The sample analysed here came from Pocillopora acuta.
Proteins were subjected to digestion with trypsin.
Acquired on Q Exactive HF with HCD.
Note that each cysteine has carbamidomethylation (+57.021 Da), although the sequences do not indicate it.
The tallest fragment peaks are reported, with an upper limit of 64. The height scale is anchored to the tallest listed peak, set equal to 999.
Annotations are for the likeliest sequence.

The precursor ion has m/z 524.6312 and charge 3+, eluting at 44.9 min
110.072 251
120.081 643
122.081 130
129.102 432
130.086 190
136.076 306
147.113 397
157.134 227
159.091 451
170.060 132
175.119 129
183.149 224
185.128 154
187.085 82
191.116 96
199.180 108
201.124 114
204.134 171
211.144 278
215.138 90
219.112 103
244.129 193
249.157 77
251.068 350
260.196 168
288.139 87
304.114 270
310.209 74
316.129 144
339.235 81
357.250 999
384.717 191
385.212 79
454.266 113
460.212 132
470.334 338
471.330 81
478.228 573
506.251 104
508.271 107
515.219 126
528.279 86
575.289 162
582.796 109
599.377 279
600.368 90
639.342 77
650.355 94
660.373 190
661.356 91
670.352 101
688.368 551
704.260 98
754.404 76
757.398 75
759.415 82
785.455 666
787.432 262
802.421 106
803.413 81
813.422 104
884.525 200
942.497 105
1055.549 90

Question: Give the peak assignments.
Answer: imm F 120.081, y1-H2O 129.102, y1-NH3 130.086, y1 147.113, imm W 159.091, PL-CO internal 183.149, PL internal 211.144, b2 244.129, y2 260.196, WE internal 316.129, y3 357.250, y6-NH3 2+ 384.717, b7-H2O 2+ 385.212, y4 470.334, b4 478.228, LVWE internal 528.279, y5 599.377, a6 660.373, b6-H2O 670.352, b6 688.368, y6 785.455, b7 787.432, y7 884.525

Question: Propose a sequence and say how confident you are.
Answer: KDSFPLVWELPLK
Estimated confidence: 99%